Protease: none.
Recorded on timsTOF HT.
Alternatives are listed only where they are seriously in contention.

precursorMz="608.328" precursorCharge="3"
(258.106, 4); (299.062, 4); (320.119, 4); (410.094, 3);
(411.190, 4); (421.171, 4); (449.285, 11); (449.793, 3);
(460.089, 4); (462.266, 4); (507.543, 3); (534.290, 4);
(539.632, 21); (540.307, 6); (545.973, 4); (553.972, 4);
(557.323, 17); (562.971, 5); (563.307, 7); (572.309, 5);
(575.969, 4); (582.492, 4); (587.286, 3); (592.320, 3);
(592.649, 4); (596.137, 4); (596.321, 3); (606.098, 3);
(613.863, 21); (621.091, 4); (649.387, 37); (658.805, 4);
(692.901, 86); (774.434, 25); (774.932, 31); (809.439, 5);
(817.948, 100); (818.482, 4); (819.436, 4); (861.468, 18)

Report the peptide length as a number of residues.
Number of residues: 17.

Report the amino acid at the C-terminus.
Valine, symbol V.

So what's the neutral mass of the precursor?
Subtract 1.00728 from the m/z and multiply the result by 3: 1821.962 Da.

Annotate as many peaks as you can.
y8++	449.285
y10++ +SE	557.323
y11++ +L	613.863
y12++ +A	649.387
y13++ +S	692.901
y14++ +Y	774.434
y15++ +S	817.948
y16++ +S	861.468
y15-NH3++	809.439
b3-H2O	258.106
b4-H2O	421.171
y14++ 13C	774.932

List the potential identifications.
#1 TSSYSALSEPSRVRALV (confidence 99%)

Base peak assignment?
m/z: 817.948 | Ion: y15++ | Description: the last 15 residues (SYSALSEPSRVRALV), charge 2+

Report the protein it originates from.
Enoyl-[acyl-carrier-protein] reductase, mitochondrial (Mecr, Q9DCS3), residues 31 to 47.

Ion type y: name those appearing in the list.
y8, y10, y11, y12, y13, y14, y15 and y16.